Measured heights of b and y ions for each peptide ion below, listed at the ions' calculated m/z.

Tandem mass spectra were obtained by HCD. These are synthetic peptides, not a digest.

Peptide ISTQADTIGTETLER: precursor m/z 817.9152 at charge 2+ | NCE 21
```
1521.739; 0.01 (y14)
1460.712; 0.01 (b14)
1434.707; 0.02 (y13)
1333.659; 0.05 (y12)
1331.669; 0.01 (b13)
1218.585; 0.01 (b12)
1205.601; 0.24 (y11)
1134.564; 0.30 (y10)
1117.537; 0.02 (b11)
1019.537; 0.16 (y9)
988.495; 0.02 (b10)
918.489; 0.20 (y8)
887.447; 0.04 (b9)
830.425; 0.21 (b8)
805.405; 1.00 (y7)
761.373; 0.09 (y14^2)
748.384; 0.13 (y6)
717.857; 0.34 (y13^2)
717.341; 0.13 (b7)
667.333; 0.10 (y12^2)
647.336; 0.09 (y5)
616.294; 0.11 (b6)
603.304; 0.01 (y11^2)
518.293; 0.09 (y4)
501.267; 0.13 (b5)
430.230; 0.09 (b4)
417.246; 0.04 (y3)
304.162; 0.06 (y2)
302.171; 0.01 (b3)
201.123; 0.04 (b2)
175.119; 0.05 (y1)
```

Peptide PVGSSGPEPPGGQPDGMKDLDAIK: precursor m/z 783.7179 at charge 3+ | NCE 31
```
1638.816; 0.04 (y16)
1541.763; 0.06 (y15)
1202.609; 0.30 (y11)
1147.538; 0.10 (b13)
1077.013; 0.11 (y22^2)
1019.479; 0.09 (b12)
1004.986; 0.08 (y20^2)
990.529; 0.12 (y9)
962.458; 0.10 (b11)
961.470; 0.09 (y19^2)
932.959; 0.08 (y18^2)
819.911; 1.00 (y16^2)
808.384; 0.08 (b9)
771.385; 0.12 (y15^2)
711.331; 0.39 (b8)
694.348; 0.05 (y13^2)
674.372; 0.09 (y6)
601.808; 0.33 (y11^2)
582.288; 0.05 (b7)
559.345; 0.09 (y5)
553.282; 0.02 (y10^2)
495.768; 0.13 (y9^2)
485.235; 0.04 (b6)
446.261; 0.04 (y4)
428.214; 0.07 (b5)
341.182; 0.11 (b4)
331.234; 0.15 (y3)
260.197; 0.08 (y2)
254.150; 0.14 (b3)
197.128; 0.21 (b2)
147.113; 0.23 (y1)
```

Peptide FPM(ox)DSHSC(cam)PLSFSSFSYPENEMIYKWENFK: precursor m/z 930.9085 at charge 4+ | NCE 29
```
1727.810; 0.15 (y13)
1267.073; 0.16 (y20^2)
1223.557; 0.25 (y19^2)
1188.481; 0.10 (b10)
1150.022; 0.17 (y18^2)
1127.588; 0.08 (y8)
1106.506; 0.26 (y17^2)
1062.990; 0.11 (y16^2)
1014.504; 0.21 (y7)
989.456; 0.31 (y15^2)
978.344; 0.18 (b8)
945.940; 0.30 (y14^2)
864.409; 1.00 (y13^2)
851.441; 0.15 (y6)
818.314; 0.07 (b7)
815.882; 0.06 (y12^2)
755.310; 0.07 (b13^2)
751.361; 0.11 (y11^2)
723.346; 0.24 (y5)
638.260; 0.22 (b11^2)
594.744; 0.22 (b10^2)
538.202; 0.10 (b9^2)
537.267; 0.07 (y4)
489.676; 0.23 (b8^2)
408.224; 0.08 (y3)
294.181; 0.07 (y2)
245.128; 0.05 (b2)
147.113; 0.08 (y1)
```

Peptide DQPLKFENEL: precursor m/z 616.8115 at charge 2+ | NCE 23
```
1101.521; 0.07 (b9)
989.530; 1.00 (y8)
972.479; 0.14 (b8)
892.477; 0.03 (y7)
858.436; 0.19 (b7)
779.393; 0.05 (y6)
729.393; 0.03 (b6)
651.298; 0.03 (y5)
582.325; 0.01 (b5)
551.264; 0.09 (b9^2)
504.230; 0.01 (y4)
495.269; 0.55 (y8^2)
454.230; 0.03 (b4)
429.721; 0.05 (b7^2)
375.187; 0.02 (y3)
341.146; 0.02 (b3)
261.145; 0.01 (y2)
244.093; 0.62 (b2)
132.102; 0.05 (y1)
```

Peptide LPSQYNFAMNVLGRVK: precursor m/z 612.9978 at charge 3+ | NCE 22
```
1166.530; 0.17 (b10)
921.446; 0.21 (b8)
916.540; 0.05 (y8)
862.451; 0.55 (y15^2)
813.925; 1.00 (y14^2)
785.499; 0.08 (y7)
770.409; 0.26 (y13^2)
706.379; 0.24 (y12^2)
624.848; 0.05 (y11^2)
572.388; 0.47 (y5)
459.304; 0.17 (y4)
458.773; 0.05 (y8^2)
286.698; 0.06 (y5^2)
211.144; 0.22 (b2)
```

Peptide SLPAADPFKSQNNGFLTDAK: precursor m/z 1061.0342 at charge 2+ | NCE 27
```
1903.918; 0.05 (b18)
1687.844; 0.03 (b16)
1681.818; 0.07 (y15)
1566.791; 0.26 (y14)
1427.691; 0.02 (b14)
1322.670; 0.08 (y12)
1256.627; 0.02 (b12)
1194.575; 0.15 (y11)
1142.584; 0.03 (b11)
1107.543; 0.04 (y10)
1017.518; 0.03 (y19^2)
1014.525; 0.03 (b10)
979.484; 0.06 (y9)
960.976; 1.00 (y18^2)
952.463; 0.15 (b18^2)
876.931; 0.07 (y16^2)
841.413; 0.08 (y15^2)
783.899; 0.38 (y14^2)
751.398; 0.06 (y7)
714.349; 0.04 (b14^2)
555.277; 0.09 (b6)
547.309; 0.11 (y5)
440.250; 0.04 (b5)
434.225; 0.16 (y4)
369.213; 0.03 (b4)
333.177; 0.08 (y3)
298.176; 0.04 (b3)
218.150; 0.22 (y2)
201.123; 0.03 (b2)
147.113; 0.07 (y1)
```

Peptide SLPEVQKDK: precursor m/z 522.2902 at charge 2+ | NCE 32
```
897.468; 0.01 (b8)
843.457; 0.27 (y7)
746.404; 0.05 (y6)
654.346; 0.01 (b6)
617.362; 0.08 (y5)
526.287; 0.01 (b5)
518.293; 0.03 (y4)
478.774; 0.01 (y8^2)
427.219; 0.01 (b4)
422.232; 1.00 (y7^2)
390.235; 0.02 (y3)
373.706; 0.01 (y6^2)
309.184; 0.01 (y5^2)
298.176; 0.01 (b3)
262.140; 0.01 (y2)
201.123; 0.08 (b2)
147.113; 0.02 (y1)
```

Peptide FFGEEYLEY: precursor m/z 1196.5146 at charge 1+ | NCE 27
```
1049.446; 0.03 (y8)
1015.441; 0.36 (b8)
902.378; 0.18 (y7)
886.398; 0.67 (b7)
845.356; 0.01 (y6)
773.314; 1.00 (b6)
716.314; 0.07 (y5)
610.251; 0.86 (b5)
587.271; 0.21 (y4)
481.208; 0.64 (b4)
352.166; 0.33 (b3)
311.124; 0.21 (y2)
295.144; 0.44 (b2)
182.081; 0.03 (y1)
```

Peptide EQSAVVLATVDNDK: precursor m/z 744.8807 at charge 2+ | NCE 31
```
1231.653; 0.38 (y12)
1144.621; 0.17 (y11)
1073.584; 0.37 (y10)
974.515; 1.00 (y9)
875.447; 0.80 (y8)
762.363; 0.67 (y7)
691.326; 0.49 (y6)
590.278; 0.21 (y5)
515.246; 0.14 (b5)
491.210; 0.44 (y4)
416.178; 0.11 (b4)
376.183; 0.24 (y3)
345.140; 0.10 (b3)
262.140; 0.03 (y2)
258.108; 0.23 (b2)
147.113; 0.07 (y1)
```

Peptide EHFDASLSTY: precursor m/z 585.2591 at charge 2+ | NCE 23
```
988.437; 0.32 (b9)
903.409; 0.01 (y8)
887.389; 0.65 (b8)
800.357; 0.49 (b7)
687.273; 0.28 (b6)
600.241; 0.17 (b5)
570.277; 0.03 (y5)
529.204; 0.04 (b4)
494.722; 0.02 (b9^2)
483.245; 0.04 (y4)
444.198; 0.07 (b8^2)
414.177; 0.04 (b3)
400.682; 0.06 (b7^2)
370.161; 0.26 (y3)
344.140; 0.01 (b6^2)
283.129; 1.00 (y2)
267.109; 0.09 (b2)
182.081; 0.99 (y1)
```

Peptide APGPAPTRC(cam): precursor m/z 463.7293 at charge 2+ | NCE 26
```
758.361; 0.56 (y7)
701.340; 0.18 (y6)
604.287; 0.12 (y5)
533.250; 0.42 (y4)
428.211; 1.00 (y8^2)
394.208; 0.05 (b5)
379.684; 0.17 (y7^2)
374.709; 0.04 (b8^2)
351.174; 0.27 (y6^2)
323.171; 0.04 (b4)
226.119; 0.16 (b3)
169.097; 0.19 (b2)
```

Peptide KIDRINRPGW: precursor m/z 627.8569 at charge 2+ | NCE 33
```
742.399; 0.21 (y6)
740.441; 0.06 (b6)
629.315; 0.11 (y5)
626.398; 0.03 (b5)
563.809; 0.07 (y9^2)
515.273; 0.06 (y4)
513.314; 0.11 (b4)
507.267; 0.08 (y8^2)
497.301; 0.02 (b8^2)
449.754; 1.00 (y7^2)
448.775; 0.51 (b7^2)
359.171; 0.38 (y3)
357.213; 0.12 (b3)
262.119; 0.10 (y2)
242.186; 0.04 (b2)
205.097; 0.18 (y1)
```

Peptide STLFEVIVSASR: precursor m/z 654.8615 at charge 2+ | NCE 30
```
1120.636; 0.18 (y10)
1007.552; 0.86 (y9)
860.484; 1.00 (y8)
790.435; 0.03 (b7)
731.441; 0.81 (y7)
677.350; 0.09 (b6)
632.373; 0.99 (y6)
578.282; 0.12 (b5)
519.289; 0.62 (y5)
504.280; 0.01 (y9^2)
449.239; 0.09 (b4)
420.220; 0.46 (y4)
333.188; 0.17 (y3)
302.171; 0.23 (b3)
262.151; 0.07 (y2)
189.087; 0.18 (b2)
175.119; 0.07 (y1)
```

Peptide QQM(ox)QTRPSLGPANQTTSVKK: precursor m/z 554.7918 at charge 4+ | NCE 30
```
905.505; 0.17 (y8)
791.462; 0.16 (y7)
714.396; 0.27 (y14^2)
713.349; 0.26 (b13^2)
663.404; 1.00 (y6)
656.327; 0.37 (b12^2)
654.014; 0.30 (y18^3)
605.002; 0.30 (y17^3)
572.282; 0.91 (b10^2)
565.812; 0.22 (y11^2)
562.356; 0.72 (y5)
537.301; 0.13 (y10^2)
461.308; 0.26 (y4)
453.256; 0.24 (y8^2)
396.235; 0.12 (y7^2)
395.187; 0.16 (b6^2)
332.205; 0.14 (y6^2)
275.208; 0.21 (y2)
147.113; 0.37 (y1)
```